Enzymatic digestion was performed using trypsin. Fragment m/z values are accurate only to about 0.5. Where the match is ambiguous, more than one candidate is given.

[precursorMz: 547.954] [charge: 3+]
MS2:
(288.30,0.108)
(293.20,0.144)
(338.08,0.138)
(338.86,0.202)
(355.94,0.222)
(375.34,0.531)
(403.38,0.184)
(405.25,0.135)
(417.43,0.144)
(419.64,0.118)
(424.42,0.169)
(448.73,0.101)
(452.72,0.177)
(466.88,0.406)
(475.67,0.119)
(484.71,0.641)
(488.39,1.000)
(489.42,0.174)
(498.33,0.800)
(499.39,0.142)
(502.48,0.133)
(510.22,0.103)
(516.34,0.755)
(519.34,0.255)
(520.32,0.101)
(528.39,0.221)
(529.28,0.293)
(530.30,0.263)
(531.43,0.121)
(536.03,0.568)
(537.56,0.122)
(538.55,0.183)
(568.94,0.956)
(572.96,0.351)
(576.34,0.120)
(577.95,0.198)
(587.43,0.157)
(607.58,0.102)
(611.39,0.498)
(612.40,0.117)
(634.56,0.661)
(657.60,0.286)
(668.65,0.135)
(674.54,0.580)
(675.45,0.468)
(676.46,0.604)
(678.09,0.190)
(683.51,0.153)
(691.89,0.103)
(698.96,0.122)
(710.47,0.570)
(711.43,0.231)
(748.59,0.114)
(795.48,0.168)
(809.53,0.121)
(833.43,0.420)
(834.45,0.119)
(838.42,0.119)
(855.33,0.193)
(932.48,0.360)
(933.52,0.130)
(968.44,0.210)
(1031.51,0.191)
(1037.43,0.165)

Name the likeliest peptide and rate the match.
FGTDESAFLSVLSIR
Conf.: confident, 99%

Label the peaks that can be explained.
ion	m/z
y4	488.39
b11-H2O++	568.94
b12++	634.56
b9++	484.71
y6	674.54
y3	375.34
y11++	611.39
b10++	528.39
b9	968.44
b11++	577.95
b8	855.33
b13++	678.09
y4 M+1	489.42
y5	587.43
y2	288.30

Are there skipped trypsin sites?
The peptide contains none.

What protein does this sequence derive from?
Annexin (A0A8W8MRX7), residues 474 to 488 (not unique: other genes encoding it, 2).

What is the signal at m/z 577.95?
m/z 577.95 corresponds to b11++, i.e. the first 11 residues (FGTDESAFLSV), charge 2+.